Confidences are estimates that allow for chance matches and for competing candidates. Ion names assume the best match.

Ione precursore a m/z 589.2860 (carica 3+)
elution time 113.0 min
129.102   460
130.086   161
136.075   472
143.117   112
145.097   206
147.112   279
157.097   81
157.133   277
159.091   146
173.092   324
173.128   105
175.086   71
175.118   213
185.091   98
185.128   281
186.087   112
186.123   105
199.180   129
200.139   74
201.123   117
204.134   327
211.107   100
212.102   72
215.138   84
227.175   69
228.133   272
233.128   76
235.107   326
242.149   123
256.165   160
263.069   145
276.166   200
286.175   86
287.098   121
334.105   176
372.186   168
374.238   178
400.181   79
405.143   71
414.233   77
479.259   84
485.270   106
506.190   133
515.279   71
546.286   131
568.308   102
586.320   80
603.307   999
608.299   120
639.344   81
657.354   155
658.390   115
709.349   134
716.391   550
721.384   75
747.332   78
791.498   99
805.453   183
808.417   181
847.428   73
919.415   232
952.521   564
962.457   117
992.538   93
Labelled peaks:
m/z 147.112: y1
m/z 204.134: y2
m/z 374.238: y4
m/z 546.286: y6
m/z 603.307: y7
m/z 716.391: y8
m/z 847.428: y9
m/z 962.457: y10
m/z 173.092: b2
m/z 286.175: b3
m/z 414.233: b4
m/z 515.279: b5
m/z 586.320: b6
m/z 657.354: b7
m/z 919.415: b9
m/z 129.102: y1-H2O
m/z 130.086: y1-NH3
m/z 186.123: y2-H2O
m/z 568.308: b6-H2O
m/z 639.344: b7-H2O
m/z 145.097: a2
m/z 228.133: internal-LGG
m/z 287.098: internal-GGDG
m/z 334.105: internal-AM(ox)D
m/z 372.186: internal-QTAA
m/z 405.143: internal-AAM(ox)D
First choice: TAIQTAAM(ox)DMLGGDGIGK
Assignment confidence: confident
Modified residues: oxidation on M8; Chemical formula: C72H124N20O27S2; Monoisotopic mass: 1764.8386 Da; Source protein: Hydroxysteroid dehydrogenase-like protein 2 (HSDL2, A0A671W370); Residues: 220-237

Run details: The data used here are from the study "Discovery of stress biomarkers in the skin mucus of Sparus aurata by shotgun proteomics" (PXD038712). Source species: Sparus aurata. Sample details: material: skin mucus; treatment: hypoxia. The proteins were cleaved with trypsin. Source instrument: Q Exactive.